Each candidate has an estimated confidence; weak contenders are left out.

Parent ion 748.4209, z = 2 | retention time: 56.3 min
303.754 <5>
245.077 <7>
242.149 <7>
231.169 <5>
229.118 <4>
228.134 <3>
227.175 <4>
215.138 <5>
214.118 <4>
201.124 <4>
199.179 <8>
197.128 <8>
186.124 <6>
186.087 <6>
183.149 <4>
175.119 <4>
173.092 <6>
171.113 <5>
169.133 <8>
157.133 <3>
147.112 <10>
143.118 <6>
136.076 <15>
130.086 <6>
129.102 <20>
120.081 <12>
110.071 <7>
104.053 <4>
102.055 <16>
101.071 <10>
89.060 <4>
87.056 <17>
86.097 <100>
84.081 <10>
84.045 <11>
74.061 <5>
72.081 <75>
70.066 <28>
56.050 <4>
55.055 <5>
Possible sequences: unknown

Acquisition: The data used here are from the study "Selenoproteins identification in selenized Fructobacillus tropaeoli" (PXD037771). Sample from Fructobacillus tropaeoli. The sample: strain: CRL 2034; material: cell-free extract; medium: MRSf; time: 24 h growth; extract: size-exclusion chromatography selenium peak fraction, trypsin digest. Protease for the digest: trypsin. The instrument in this experiment was Q Exactive HF; ions were fragmented by HCD.